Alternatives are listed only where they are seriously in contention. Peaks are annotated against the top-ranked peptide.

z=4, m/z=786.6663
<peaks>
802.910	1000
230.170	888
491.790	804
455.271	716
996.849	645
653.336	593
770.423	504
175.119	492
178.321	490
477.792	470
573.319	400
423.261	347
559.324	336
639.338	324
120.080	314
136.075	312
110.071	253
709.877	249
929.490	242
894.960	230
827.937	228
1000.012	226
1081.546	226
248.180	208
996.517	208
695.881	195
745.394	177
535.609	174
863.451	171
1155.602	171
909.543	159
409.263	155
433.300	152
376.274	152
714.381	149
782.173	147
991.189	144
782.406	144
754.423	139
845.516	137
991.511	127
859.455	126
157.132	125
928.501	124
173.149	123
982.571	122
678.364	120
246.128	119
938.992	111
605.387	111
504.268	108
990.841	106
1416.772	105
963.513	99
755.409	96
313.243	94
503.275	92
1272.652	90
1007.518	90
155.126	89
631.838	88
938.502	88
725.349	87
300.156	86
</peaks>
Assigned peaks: immonium H = 110.071 | immonium F = 120.080 | immonium Y = 136.075 | y1 = 175.119 | tag ion = 230.170 | int. LAD = 300.156 | b3++ = 423.261 | y5++ = 455.271 | b4++ = 491.790 | y6-NH3++ = 504.268 | b9+++ = 535.609 | b5++ = 573.319 | b6++ = 653.336 | y9++ = 678.364 | b7++ = 709.877 | b8++ = 745.394 | y11++ = 770.423 | parent-H2O++++ = 782.173 | parent-NH3++++ = 782.406 | b9++ = 802.910 | y12++ = 827.937 | b3 = 845.516 | b10++ = 859.455 | y13++ = 863.451 | y5 = 909.543 | b12-H2O++ = 929.490 | b4 = 982.571 | y15++ = 1000.012 | y16++ = 1081.546 | y7 = 1155.602
Candidate peptides:
1. (tmt)-EK(tmt)EHYC(cam)LADLASLMDK(tmt)TFER 99%
Mods: a TMT 6/10/11-plex tag on the N-terminus, a TMT 6/10/11-plex tag on K2, carbamidomethylation on C6 and a TMT 6/10/11-plex tag on K16; Elemental formula: C130[13C]12H226N31[15N]3O41S2; Theoretical neutral mass: 3142.6400 Da; Backbone bonds with an ion: 12 of 19; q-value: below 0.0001; Protein: Small ribosomal subunit protein mS27 (MRPS27, Q92552); Location: 44-63; Precursor neutral mass: 3142.636 Da

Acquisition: The sample originates from Homo sapiens. Conditions of this sample: material: cultured cells. Digestion of the proteins employed trypsin. Acquisition details: instrument Orbitrap Fusion Lumos, fragmentation HCD.